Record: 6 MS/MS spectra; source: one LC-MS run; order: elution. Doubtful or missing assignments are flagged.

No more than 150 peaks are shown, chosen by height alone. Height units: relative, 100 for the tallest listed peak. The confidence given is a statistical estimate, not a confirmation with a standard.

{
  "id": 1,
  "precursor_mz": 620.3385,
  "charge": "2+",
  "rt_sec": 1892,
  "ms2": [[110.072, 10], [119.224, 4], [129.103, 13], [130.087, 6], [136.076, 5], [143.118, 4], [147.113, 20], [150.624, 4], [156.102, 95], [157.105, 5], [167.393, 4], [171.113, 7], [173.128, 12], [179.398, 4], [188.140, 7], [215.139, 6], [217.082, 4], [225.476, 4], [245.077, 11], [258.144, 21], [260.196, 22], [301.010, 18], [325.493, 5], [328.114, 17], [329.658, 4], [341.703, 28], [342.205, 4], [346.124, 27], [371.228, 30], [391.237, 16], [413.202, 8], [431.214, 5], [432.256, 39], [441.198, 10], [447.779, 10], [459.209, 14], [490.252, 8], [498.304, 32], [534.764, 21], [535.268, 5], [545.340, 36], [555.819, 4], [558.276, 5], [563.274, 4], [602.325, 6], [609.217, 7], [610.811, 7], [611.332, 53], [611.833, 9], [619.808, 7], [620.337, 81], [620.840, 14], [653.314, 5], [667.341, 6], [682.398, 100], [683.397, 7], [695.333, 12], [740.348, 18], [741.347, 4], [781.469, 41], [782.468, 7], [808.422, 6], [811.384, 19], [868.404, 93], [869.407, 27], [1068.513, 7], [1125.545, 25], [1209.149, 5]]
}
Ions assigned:
Imm-H: 110.072
int IG-CO: 143.118
int IG: 171.113
int TL: 215.139
a2: 217.082
b2: 245.077
int GK(lac): 258.144
b3-H2O: 328.114
y5 2+: 341.703
y5 2+ 13C: 342.205
b3: 346.124
int IGK(lac): 371.228
y6 2+: 391.237
a4: 431.214
y3: 432.256
b4-H2O: 441.198
y7 2+: 447.779
b4: 459.209
y8 2+: 498.304
y4: 545.340
y9 2+: 555.819
b5: 558.276
prec-H2O 2+: 611.332
prec-H2O 2+ 13C: 611.833
prec 2+: 620.337
prec 2+ 13C: 620.840
a6: 667.341
y5: 682.398
y5 13C: 683.397
b6: 695.333
y6: 781.469
y6 13C: 782.468
b7: 808.422
Best match: EDTLVHIGK(lac)R
Confidence in the match: 0.90
Modified residues: lactylation on K9 | Bonds covered: 7 of 9 | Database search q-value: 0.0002 | Residues the ladder does not order: G8-R10

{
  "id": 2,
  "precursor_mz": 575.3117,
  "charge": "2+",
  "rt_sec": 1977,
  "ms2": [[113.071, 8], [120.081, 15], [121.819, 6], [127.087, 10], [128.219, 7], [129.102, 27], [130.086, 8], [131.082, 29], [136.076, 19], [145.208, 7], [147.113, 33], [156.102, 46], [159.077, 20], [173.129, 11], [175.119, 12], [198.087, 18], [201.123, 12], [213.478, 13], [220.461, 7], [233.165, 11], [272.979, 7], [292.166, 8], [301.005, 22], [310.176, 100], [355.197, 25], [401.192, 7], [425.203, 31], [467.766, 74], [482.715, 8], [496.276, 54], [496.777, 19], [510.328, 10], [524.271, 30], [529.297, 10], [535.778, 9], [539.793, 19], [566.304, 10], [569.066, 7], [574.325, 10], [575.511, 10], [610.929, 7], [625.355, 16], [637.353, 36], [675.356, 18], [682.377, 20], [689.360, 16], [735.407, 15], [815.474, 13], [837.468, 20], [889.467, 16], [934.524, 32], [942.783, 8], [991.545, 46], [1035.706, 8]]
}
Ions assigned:
y1-H2O: 129.102
y1-NH3: 130.086
a2: 131.082
Imm-Y: 136.076
y1: 147.113
b2: 159.077
b3-H2O: 198.087
y2-H2O: 292.166
y2: 310.176
int GPK(lac): 355.197
y3: 425.203
y7 2+: 467.766
y8 2+: 496.276
y8 2+ 13C: 496.777
int PK(lac)LV: 510.328
y4: 524.271
y9 2+: 539.793
prec-H2O 2+: 566.304
int PK(lac)LVD: 625.355
y5: 637.353
y6: 837.468
y7: 934.524
y8: 991.545
Best match: ASGPK(lac)LVDYK
Confidence in the match: 0.90
Modified residues: lactylation on K5 | Bonds covered: 9 of 9 | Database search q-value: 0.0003 | Source protein: Serine hydroxymethyltransferase (LOC113211977, A0A6J1T3Y4) | Residues the ladder does not order: none

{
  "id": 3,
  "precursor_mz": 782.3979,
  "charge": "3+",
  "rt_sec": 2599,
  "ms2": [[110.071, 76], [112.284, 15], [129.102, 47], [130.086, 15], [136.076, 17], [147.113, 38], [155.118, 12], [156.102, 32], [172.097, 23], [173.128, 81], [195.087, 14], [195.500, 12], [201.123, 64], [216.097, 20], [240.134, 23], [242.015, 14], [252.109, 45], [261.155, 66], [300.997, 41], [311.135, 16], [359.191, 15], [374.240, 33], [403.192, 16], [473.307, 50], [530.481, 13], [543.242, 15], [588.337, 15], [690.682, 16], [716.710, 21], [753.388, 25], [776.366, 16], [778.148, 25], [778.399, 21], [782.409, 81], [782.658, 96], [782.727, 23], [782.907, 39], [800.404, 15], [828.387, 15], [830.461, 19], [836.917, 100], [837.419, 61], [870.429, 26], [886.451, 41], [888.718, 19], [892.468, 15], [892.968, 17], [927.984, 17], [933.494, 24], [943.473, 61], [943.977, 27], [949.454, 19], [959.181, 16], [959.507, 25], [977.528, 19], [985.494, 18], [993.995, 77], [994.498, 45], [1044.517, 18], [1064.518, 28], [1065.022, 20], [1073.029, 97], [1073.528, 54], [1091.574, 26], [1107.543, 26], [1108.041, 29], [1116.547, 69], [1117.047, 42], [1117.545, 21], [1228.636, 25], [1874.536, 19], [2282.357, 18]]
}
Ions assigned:
Imm-H: 110.071
y1-H2O: 129.102
y1-NH3: 130.086
y1: 147.113
a2: 173.128
b2: 201.123
b3-H2O: 240.134
y2: 261.155
b4: 359.191
y3: 374.240
y4: 473.307
y5: 588.337
y7: 830.461
y8: 977.528
y9: 1091.574
y19-NH3 2+: 1107.543
y19-NH3 2+ 13C: 1108.041
b10: 1116.547
b10 13C: 1117.545
y10: 1228.636
Best match: LSGTTNVN(deam)NK(hib)HNFEIDVLNK via the M+1 peak
Confidence in the match: 0.30
Could also be: LSGTTN(deam)VNNK(hib)HNFEIDVLNK via the M+1 peak (confidence 0.30); LSGTTNVNN(deam)K(hib)HNFEIDVLNK via the M+1 peak (confidence 0.30)
Source protein: Apolipophorins (LOC113210405, A0A9C6UD72)

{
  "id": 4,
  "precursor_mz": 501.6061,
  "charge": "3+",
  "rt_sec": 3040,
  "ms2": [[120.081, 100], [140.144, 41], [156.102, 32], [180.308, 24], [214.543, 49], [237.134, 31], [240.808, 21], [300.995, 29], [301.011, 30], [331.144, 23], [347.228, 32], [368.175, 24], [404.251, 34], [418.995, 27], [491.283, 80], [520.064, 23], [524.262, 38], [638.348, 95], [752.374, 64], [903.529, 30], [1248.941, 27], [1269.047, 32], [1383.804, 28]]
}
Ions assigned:
Imm-F: 120.081
b2: 237.134
y2: 347.228
b3: 368.175
y3: 404.251
y4: 491.283
b5: 524.262
y5: 638.348
b7: 752.374
Best match: VHMVGIDIFSGK(lac)K
Confidence in the match: 0.75
Could also be: VHMVGIDIFSGKK(lac) (confidence 0.15)
Too few site-determining ions to place the modification firmly.
Source protein: Eukaryotic translation initiation factor 5A (LOC113205282, A0A6J1SBK3)

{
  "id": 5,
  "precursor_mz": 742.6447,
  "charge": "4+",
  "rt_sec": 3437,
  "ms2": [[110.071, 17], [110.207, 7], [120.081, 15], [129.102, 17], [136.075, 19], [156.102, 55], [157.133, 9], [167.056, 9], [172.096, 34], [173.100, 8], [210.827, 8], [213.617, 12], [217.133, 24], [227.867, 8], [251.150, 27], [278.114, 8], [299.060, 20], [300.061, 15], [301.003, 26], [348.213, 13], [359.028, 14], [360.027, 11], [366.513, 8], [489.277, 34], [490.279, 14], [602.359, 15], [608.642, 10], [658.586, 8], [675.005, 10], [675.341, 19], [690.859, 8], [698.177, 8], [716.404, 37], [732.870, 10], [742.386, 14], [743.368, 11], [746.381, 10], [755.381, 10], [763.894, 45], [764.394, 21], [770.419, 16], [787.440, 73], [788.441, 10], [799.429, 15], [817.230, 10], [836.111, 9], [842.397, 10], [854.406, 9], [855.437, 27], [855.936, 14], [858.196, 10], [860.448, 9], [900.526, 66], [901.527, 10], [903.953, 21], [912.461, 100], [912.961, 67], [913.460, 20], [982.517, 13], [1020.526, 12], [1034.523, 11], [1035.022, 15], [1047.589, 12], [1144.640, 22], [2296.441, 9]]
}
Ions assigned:
Imm-H: 110.071
Imm-F: 120.081
b2: 251.150
y4: 489.277
y4 13C: 490.279
y5: 602.359
b15 3+: 608.642
y6: 716.404
b13-H2O 2+: 746.381
b13 2+: 755.381
y7-NH3: 770.419
y7: 787.440
y7 13C: 788.441
b14 2+: 855.437
b14 2+ 13C: 855.936
y8: 900.526
y8 13C: 901.527
b15-NH3 2+: 903.953
b15 2+: 912.461
b15 2+ 13C: 912.961
b15 2+ 13C2: 913.460
b8: 982.517
b17 2+: 1034.523
b17 2+ 13C: 1035.022
y9: 1047.589
y10: 1144.640
Best match: LHSFVNQRPPFDAK(lac)NPFLANITVNR
Confidence in the match: 0.40

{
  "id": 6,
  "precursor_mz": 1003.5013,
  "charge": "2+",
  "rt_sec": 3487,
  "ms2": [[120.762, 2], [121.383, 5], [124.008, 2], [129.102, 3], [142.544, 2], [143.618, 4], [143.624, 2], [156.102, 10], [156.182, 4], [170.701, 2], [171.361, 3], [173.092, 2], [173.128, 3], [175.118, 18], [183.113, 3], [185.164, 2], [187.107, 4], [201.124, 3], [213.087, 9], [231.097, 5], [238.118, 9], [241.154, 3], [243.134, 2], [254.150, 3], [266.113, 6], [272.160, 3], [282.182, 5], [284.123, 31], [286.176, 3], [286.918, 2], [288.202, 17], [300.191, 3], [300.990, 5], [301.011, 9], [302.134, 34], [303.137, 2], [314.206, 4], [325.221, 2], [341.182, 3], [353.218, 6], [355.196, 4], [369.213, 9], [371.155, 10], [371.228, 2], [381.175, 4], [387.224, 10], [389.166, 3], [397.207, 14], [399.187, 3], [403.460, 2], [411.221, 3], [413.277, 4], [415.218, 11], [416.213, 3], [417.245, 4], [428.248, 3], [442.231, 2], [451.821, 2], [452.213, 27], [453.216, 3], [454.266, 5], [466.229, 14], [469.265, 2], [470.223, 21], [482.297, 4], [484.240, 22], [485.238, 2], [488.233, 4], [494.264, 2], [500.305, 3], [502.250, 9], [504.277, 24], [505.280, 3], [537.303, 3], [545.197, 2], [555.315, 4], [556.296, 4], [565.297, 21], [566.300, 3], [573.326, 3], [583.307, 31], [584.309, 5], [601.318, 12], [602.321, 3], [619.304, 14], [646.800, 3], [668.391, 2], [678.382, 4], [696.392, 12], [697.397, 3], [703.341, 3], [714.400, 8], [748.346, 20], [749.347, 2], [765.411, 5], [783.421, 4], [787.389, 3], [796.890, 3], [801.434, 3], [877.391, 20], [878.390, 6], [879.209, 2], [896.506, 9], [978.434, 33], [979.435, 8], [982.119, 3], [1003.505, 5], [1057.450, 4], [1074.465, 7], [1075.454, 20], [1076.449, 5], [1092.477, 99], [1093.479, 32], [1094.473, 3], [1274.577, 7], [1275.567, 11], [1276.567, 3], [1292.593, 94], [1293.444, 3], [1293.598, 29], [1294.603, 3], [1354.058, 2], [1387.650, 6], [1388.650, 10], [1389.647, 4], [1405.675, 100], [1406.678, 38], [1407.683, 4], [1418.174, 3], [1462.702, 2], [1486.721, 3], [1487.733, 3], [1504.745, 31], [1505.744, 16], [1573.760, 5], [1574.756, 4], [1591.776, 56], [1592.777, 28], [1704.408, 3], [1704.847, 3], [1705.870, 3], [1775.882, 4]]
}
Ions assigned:
int TA: 173.092
int LS-CO: 173.128
y1: 175.118
int LS-H2O: 183.113
int SV: 187.107
int LS: 201.124
b2-H2O: 213.087
b2: 231.097
int EI: 243.134
int ALS-H2O: 254.150
int ALS: 272.160
int LSV-H2O: 282.182
b3-H2O: 284.123
int TAL: 286.176
y2: 288.202
int LSV: 300.191
b3: 302.134
b3 13C: 303.137
int LK(lac): 314.206
int ALSV: 371.228
a4: 387.224
b4-H2O: 397.207
int VLK(lac): 413.277
b4: 415.218
int K(lac)NT: 416.213
y3: 417.245
int LK(lac)N: 428.248
b5-H2O: 484.240
int SVLK(lac): 500.305
b5: 502.250
y4: 504.277
y4 13C: 505.280
b10-H2O 2+: 556.296
a6: 573.326
b6-H2O: 583.307
b6-H2O 13C: 584.309
b6: 601.318
b6 13C: 602.321
y5: 619.304
y10 2+: 646.800
b7-H2O: 696.392
b7-H2O 13C: 697.397
y11 2+: 703.341
b7: 714.400
y6: 748.346
y6 13C: 749.347
y13-H2O 2+: 787.389
y7: 877.391
y7 13C: 878.390
b8-H2O: 896.506
y8: 978.434
y8 13C: 979.435
y9-H2O: 1074.465
y9-NH3: 1075.454
y9-NH3 13C: 1076.449
y9: 1092.477
y9 13C: 1093.479
y10-H2O: 1274.577
y10-NH3: 1275.567
y10-NH3 13C: 1276.567
y10: 1292.593
y10 13C: 1293.598
y10 13C2: 1294.603
y11-NH3: 1388.650
y11-NH3 13C: 1389.647
y11: 1405.675
y11 13C: 1406.678
y11 13C2: 1407.683
y12-H2O: 1486.721
y12-H2O 13C: 1487.733
y12: 1504.745
y12 13C: 1505.744
y13-H2O: 1573.760
y13-H2O 13C: 1574.756
y13: 1591.776
y13 13C: 1592.777
y14: 1704.847
y15: 1775.882
Best match: ETALSVLK(lac)NTEEDSEIR
Confidence in the match: 0.90
Modified residues: lactylation on K8 | Bonds covered: 15 of 16 | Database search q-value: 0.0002 | Source protein: Apolipophorins (LOC113210405, A0A9C6UD72) | Residues the ladder does not order: E1-T2

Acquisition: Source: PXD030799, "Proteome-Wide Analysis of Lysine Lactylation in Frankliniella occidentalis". The sample is from Frankliniella sp. BIOUG14947-G11. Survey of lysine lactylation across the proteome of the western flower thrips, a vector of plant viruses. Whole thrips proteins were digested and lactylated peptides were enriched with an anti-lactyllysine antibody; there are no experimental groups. Sample details: material: whole insect; extract: anti-lactyllysine immunoaffinity enrichment. The proteins underwent trypsin digestion. Spectra were recorded on Q Exactive HF using HCD fragmentation.